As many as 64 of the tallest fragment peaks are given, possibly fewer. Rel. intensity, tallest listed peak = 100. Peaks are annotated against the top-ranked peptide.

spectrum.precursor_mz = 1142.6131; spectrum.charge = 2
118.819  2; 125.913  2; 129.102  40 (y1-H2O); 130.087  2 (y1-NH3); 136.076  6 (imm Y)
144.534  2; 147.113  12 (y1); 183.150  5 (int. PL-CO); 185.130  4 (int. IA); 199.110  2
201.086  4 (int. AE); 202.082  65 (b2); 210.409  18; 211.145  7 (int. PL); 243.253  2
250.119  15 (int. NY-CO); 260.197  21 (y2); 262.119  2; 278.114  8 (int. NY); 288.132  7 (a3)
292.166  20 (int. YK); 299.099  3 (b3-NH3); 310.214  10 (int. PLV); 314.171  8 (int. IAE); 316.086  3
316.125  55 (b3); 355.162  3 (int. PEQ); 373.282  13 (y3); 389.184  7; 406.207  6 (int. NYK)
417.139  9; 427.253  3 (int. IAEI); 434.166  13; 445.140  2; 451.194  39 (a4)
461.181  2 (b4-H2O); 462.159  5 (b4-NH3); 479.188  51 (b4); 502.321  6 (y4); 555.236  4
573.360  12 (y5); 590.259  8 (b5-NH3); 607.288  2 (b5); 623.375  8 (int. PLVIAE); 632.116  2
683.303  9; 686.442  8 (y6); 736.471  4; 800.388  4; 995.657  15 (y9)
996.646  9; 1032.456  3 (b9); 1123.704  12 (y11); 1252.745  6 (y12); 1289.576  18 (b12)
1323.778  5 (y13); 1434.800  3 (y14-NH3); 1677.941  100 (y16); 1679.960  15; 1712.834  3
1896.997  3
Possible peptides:
* SNNYKPEQAEGAPLVIAEILK [0.99]
Modifications: none
Monoisotopic mass: 2283.2111 Da
Bond coverage: 14 of 20
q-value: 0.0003
Protein: Uncharacterized protein YpgR (ypgR, P54169)
Protein's organism: Bacillus subtilis

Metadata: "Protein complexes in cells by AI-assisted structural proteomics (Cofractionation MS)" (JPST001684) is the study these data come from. In terms of species, the sample is from Bacillus subtilis subsp. subtilis str. 168. The sample: strain: 168. Protease: trypsin. Mass spectrometer used: Q Exactive.